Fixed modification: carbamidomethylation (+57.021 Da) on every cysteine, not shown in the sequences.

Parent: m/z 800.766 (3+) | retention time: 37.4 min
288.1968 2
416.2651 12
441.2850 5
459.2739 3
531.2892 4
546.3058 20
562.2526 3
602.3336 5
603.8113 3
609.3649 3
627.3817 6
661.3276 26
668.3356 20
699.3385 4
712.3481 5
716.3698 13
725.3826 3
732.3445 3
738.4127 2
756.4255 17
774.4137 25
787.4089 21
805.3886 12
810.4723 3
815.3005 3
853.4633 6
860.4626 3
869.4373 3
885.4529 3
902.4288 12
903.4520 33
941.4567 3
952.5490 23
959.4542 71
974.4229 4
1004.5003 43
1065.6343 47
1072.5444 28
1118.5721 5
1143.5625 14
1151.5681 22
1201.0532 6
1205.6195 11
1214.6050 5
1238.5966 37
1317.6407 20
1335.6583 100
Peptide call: GKAALSVEPVLPSFTEIDSGNLR, very strong
Chemical formula: C106H174N28O35; Matched intensity: 66%; Bond coverage: 14 of 22; Residues whose order the peaks leave open: G1-L5, S6-V7, G20-R23
Matched peaks:
288.1968 2 ?
416.2651 12 ?
441.2850 5 b5
459.2739 3 y4
531.2892 4 ?
546.3058 20 y5
562.2526 3 internal PSFTE
602.3336 5 ?
603.8113 3 ?
609.3649 3 b7-18
627.3817 6 b7
661.3276 26 y6
668.3356 20 y12^2
699.3385 4 ?
712.3481 5 ?
716.3698 13 y13-17^2
725.3826 3 ?
732.3445 3 ?
738.4127 2 b8-18
756.4255 17 b8
774.4137 25 y7
787.4089 21 ?
805.3886 12 ?
810.4723 3 ?
815.3005 3 ?
853.4633 6 b9
860.4626 3 ?
869.4373 3 ?
885.4529 3 y8-18
902.4288 12 ?
903.4520 33 y8
941.4567 3 ?
952.5490 23 b10
959.4542 71 ?
974.4229 4 ?
1004.5003 43 y9
1065.6343 47 b11
1072.5444 28 ?
1118.5721 5 ?
1143.5625 14 ?
1151.5681 22 y10
1201.0532 6 ?
1205.6195 11 ?
1214.6050 5 ?
1238.5966 37 y11
1317.6407 20 y12-18
1335.6583 100 y12

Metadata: Sampled organism(s): Arabidopsis thaliana. Recorded for this sample: material: rosette leaf, StrepTactin affinity eluate. The digesting enzyme was trypsin. MS/MS acquired on Q Exactive.